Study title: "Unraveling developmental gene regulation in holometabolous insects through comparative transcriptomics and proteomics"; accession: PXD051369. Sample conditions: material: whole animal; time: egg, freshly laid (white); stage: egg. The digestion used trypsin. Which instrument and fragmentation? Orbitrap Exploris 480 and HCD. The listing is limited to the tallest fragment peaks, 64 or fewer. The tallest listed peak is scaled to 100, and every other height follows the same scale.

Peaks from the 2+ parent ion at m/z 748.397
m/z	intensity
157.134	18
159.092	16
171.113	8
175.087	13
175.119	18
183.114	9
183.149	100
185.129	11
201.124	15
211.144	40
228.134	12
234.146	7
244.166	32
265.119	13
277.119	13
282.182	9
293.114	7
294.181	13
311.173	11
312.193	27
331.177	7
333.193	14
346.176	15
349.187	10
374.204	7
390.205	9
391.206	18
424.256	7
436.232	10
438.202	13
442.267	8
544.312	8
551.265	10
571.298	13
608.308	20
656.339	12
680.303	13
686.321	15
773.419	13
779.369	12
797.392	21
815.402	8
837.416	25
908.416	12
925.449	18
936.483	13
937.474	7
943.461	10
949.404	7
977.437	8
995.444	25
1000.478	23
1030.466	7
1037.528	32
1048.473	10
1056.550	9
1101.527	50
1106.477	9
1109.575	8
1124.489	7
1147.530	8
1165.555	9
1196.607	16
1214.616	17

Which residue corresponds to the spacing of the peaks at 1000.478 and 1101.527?
Difference 101.049, in line with threonine (T) (residue mass 101.048).

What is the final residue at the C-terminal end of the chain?
The residue is lysine (K).

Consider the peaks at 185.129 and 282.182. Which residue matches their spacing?
Gap: 97.053 | Match: proline (P) | Residue mass: 97.053

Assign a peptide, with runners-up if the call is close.
LAPITYTQGLGM[Oxidation]SK 0.99

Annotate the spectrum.
157.134 -> a2 | 185.129 -> b2 | 228.134 -> internal GLG | 234.146 -> y2 | 282.182 -> b3 | 294.181 -> internal PIT-H2O | 312.193 -> internal PIT | 374.204 -> y4-CH4SO | 438.202 -> y4 | 544.312 -> y6-CH4SO | 551.265 -> y10(2+) | 608.308 -> y6 | 656.339 -> y12(2+) | 773.419 -> y8-CH4SO | 837.416 -> y8 | 936.483 -> y9-CH4SO | 1000.478 -> y9 | 1037.528 -> y10-CH4SO | 1101.527 -> y10 | 1196.607 -> y11-H2O | 1214.616 -> y11

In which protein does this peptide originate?
Ras-related protein Rac1 (A0A8R1WRD4), residues 134 to 147.

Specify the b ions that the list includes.
b2 and b3.

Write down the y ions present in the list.
y2, y4, y6, y8, y9, y10, y11 and y12.